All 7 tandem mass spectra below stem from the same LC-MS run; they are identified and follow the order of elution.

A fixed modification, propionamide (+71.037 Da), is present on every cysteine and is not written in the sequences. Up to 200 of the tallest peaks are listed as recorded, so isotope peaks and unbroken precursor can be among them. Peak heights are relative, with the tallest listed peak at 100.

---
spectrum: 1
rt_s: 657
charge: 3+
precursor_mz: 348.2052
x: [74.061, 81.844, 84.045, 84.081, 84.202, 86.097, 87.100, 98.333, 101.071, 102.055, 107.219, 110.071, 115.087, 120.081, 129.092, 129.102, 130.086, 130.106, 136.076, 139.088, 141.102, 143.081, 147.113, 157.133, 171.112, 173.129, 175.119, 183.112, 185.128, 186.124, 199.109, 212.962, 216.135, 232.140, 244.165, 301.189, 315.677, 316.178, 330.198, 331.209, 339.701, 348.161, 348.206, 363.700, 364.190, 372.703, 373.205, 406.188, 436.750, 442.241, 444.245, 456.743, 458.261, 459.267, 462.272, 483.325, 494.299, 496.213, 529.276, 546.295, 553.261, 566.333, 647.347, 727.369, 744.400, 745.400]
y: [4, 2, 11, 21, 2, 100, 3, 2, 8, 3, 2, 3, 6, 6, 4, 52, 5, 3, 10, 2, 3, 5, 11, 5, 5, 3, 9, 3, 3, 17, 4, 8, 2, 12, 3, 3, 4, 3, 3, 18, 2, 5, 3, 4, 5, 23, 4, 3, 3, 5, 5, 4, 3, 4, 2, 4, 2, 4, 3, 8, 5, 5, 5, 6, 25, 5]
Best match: LGKPTSQVGR - 99%
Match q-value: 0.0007
Peak identities: imm T at 74.061, imm Q-NH3 at 84.045, imm K-NH3 at 84.081, imm L/I at 86.097, imm L/I M+1 at 87.100, imm Q at 101.071, b3-H2O^2 at 141.102, b2 at 171.112, y1 at 175.119, internal-GK at 186.124, internal-PT at 199.109, y2 at 232.140, y3 at 331.209, precursor^3 at 348.206, y7-H2O^2 at 363.700, y7-NH3^2 at 364.190, y7^2 at 372.703, y7^2 M+1 at 373.205, y8^2 at 436.750, y4-NH3 at 442.241, y9-NH3^2 at 456.743, y4 at 459.267, y5-NH3 at 529.276, y5 at 546.295, b6-H2O at 566.333, y6 at 647.347, y7-NH3 at 727.369, y7 at 744.400, y7 M+1 at 745.400

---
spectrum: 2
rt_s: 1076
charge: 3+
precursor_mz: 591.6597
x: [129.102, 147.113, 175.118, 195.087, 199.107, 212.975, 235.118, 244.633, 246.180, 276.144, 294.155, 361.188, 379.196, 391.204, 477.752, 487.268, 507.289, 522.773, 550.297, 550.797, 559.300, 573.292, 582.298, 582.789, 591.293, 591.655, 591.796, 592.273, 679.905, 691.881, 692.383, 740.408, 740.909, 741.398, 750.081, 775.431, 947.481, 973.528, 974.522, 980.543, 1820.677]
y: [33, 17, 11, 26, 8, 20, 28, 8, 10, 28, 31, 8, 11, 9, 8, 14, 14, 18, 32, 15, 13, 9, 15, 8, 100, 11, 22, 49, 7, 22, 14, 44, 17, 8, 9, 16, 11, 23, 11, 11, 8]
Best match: HGVPPPSKPTAGTGITQK - 90%
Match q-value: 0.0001
Peak identities: y1-H2O at 129.102, y1 at 147.113, b2 at 195.087, internal-PT at 199.107, b5^2 at 244.633, b3-H2O at 276.144, b3 at 294.155, internal-PPPS at 379.196, b4 at 391.204, y10^2 at 487.268, internal-PPPSK at 507.289, precursor^3 at 591.655, y14^2 at 691.881, y14^2 M+1 at 692.383, y15^2 at 740.408, y15^2 M+1 at 740.909, y8 at 775.431, y10 at 973.528

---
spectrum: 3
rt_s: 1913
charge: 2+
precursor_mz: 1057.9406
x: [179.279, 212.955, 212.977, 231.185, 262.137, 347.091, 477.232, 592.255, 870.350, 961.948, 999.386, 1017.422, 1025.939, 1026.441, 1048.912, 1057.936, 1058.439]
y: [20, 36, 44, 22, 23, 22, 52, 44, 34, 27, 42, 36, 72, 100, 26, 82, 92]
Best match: M(+15.99)VNNGHSFNVEYDDSQDK - 90%
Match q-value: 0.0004
Peak identities: y2 at 262.137, y4 at 477.232, y5 at 592.255, y7 at 870.350, y8 at 999.386, b9 at 1017.422, precursor-CH4SO^2 at 1025.939, precursor-CH4SO^2 M+1 at 1026.441, precursor^2 at 1057.936, precursor^2 M+1 at 1058.439

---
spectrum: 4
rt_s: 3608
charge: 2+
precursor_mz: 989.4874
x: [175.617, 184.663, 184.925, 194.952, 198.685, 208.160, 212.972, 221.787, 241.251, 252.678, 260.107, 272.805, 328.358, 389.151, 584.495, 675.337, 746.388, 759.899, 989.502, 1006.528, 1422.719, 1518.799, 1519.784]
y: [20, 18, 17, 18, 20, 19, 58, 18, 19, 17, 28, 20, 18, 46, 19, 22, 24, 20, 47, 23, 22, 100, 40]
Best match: MQEAPGSATVIFAGDTNLR - 90%
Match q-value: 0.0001
Peak identities: b2 at 260.107, b3 at 389.151, y6 at 675.337, y7 at 746.388, y15^2 at 759.899, y9 at 1006.528, y15 at 1518.799

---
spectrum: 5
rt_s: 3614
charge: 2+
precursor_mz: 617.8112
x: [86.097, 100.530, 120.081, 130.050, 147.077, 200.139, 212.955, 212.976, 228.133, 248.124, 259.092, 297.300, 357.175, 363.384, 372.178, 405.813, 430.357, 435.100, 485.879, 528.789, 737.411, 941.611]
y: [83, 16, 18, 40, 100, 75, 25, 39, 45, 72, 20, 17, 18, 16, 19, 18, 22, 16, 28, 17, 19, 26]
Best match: NLEELSLSTTQ - 90%
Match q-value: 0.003
Peak identities: imm L/I at 86.097, y1-NH3 at 130.050, y1 at 147.077, a2 at 200.139, b2 at 228.133, y2 at 248.124, internal-EE at 259.092, b3 at 357.175, internal-LEE at 372.178

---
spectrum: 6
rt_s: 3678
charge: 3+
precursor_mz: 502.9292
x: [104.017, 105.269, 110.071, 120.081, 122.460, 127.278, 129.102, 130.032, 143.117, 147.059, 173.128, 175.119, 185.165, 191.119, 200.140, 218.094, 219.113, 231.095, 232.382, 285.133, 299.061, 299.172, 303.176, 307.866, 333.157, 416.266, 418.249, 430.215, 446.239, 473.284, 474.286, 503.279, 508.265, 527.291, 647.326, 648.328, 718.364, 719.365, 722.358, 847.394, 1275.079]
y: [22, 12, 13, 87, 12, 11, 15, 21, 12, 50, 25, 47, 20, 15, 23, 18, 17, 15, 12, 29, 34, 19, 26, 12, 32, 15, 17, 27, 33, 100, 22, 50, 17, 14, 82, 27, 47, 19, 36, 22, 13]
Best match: FANILTEACGLQR - 99%
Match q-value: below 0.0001
Peak identities: imm F at 120.081, y1 at 175.119, a2 at 191.119, b2 at 219.113, internal-TE at 231.095, internal-ANI at 299.172, y2 at 303.176, b3 at 333.157, y3 at 416.266, b4 at 446.239, y4 at 473.284, y4 M+1 at 474.286, y5 at 647.326, y5 M+1 at 648.328, y6 at 718.364, y6 M+1 at 719.365, y7 at 847.394

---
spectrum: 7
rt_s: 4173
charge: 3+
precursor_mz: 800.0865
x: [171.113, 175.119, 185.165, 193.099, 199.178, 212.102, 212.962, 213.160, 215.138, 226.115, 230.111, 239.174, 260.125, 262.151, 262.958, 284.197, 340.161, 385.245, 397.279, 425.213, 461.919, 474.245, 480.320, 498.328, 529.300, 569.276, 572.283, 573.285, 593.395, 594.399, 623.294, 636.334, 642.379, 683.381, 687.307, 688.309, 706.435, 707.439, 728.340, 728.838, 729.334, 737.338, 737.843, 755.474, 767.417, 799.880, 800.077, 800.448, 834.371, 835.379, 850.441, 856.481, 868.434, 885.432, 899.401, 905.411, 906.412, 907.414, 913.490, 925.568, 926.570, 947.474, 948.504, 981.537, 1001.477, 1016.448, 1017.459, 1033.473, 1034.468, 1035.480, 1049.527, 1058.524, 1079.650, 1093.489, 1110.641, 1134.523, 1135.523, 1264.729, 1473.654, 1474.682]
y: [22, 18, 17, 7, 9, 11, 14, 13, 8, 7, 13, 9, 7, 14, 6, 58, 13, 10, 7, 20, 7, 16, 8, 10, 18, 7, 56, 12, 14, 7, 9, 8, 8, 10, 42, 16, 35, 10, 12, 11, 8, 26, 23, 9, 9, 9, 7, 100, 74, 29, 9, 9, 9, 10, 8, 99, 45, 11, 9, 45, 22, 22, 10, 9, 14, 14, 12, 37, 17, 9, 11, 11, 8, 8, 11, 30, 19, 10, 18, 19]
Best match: GLILTLKGEPGGQTQAFDFYSR - 99%
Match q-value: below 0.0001
Peak identities: b2 at 171.113, y1 at 175.119, internal-PGG at 212.102, internal-LT at 215.138, internal-QT at 230.111, y2 at 262.151, b3 at 284.197, internal-PGGQ at 340.161, b4 at 397.279, y3 at 425.213, b5-H2O at 480.320, b5 at 498.328, y4 at 572.283, y4 M+1 at 573.285, b6-H2O at 593.395, b6-H2O M+1 at 594.399, b14^2 at 683.381, y5 at 687.307, y5 M+1 at 688.309, y13-H2O^2 at 728.340, y13-H2O^2 M+1 at 728.838, y13-H2O^2 M+2 at 729.334, y13^2 at 737.338, y13^2 M+1 at 737.843, y6 at 834.371, y6 M+1 at 835.379, b17^2 at 856.481, y7 at 905.411, y7 M+1 at 906.412, y7 M+2 at 907.414, b9 at 925.568, b9 M+1 at 926.570, y18^2 at 1001.477, y8-NH3 at 1016.448, y8-NH3 M+1 at 1017.459, y8 at 1033.473, y8 M+1 at 1034.468, y8 M+2 at 1035.480, y19-NH3^2 at 1049.527, b11 at 1079.650, y9 at 1134.523, y9 M+1 at 1135.523, b13 at 1264.729, y13 at 1473.654

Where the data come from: Sample from Bos taurus. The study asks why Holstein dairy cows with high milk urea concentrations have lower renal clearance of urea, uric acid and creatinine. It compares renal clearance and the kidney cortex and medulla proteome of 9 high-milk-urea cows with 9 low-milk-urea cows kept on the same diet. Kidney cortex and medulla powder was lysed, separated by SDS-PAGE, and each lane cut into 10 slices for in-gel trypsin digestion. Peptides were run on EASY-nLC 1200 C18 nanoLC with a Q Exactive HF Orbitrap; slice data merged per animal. Recorded for this sample: strain: German Holstein; material: kidney cortex and medulla; medium: total mixed ration, 15% crude protein. Protease: trypsin. The instrument in this experiment was Q Exactive HF.